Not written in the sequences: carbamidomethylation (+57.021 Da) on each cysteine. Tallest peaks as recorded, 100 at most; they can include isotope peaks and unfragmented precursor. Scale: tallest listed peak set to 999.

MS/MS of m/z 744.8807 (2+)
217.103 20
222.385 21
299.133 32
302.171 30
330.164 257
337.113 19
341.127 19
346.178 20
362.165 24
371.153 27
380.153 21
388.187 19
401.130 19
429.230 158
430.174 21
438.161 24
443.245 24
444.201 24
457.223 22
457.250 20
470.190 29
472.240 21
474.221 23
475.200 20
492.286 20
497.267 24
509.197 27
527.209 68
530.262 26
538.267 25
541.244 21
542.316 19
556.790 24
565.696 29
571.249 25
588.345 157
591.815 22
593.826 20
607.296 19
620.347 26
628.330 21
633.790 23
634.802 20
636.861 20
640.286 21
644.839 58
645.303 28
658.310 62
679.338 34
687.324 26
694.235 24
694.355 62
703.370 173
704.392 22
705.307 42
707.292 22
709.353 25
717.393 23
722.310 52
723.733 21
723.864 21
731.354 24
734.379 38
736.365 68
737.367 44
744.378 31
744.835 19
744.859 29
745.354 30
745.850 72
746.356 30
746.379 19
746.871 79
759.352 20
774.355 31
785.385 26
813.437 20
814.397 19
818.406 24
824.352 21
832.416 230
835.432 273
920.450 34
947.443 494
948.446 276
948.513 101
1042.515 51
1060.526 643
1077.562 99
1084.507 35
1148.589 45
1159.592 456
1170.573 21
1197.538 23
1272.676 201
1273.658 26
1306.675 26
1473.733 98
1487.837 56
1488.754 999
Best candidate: TDIVLDEDGKLDR
Estimated confidence: 99%
Also possible: none
Formula: C62H105N17O25 | Monoisotopic mass: 1487.7468 Da | Intensity explained: 61% | Cleavages seen: 8 of 12 | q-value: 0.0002 | Residues the ladder does not order: G9-R13
Peak assignments:
mz,ion
302.171,a(3)
330.164,b(3)
429.230,b(4)
474.221,y(8)^2+
542.316,b(5)
588.345,y(5)
628.330,y(11)-NH3^2+
694.355,y(12)^2+
703.370,y(6)
736.365,precursor-NH3^2+
814.397,y(7)-H2O
832.416,y(7)
947.443,y(8)
948.446,y(8) isotope
1042.515,y(9)-H2O
1060.526,y(9)
1159.592,y(10)
1272.676,y(11)
1488.754,precursor

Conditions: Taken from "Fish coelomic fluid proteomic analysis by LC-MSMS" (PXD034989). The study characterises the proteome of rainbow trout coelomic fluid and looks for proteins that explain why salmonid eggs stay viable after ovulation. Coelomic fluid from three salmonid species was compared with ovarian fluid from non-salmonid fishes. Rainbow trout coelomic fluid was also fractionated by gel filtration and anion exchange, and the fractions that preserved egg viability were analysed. Protease: trypsin. Instrument | timsTOF Pro.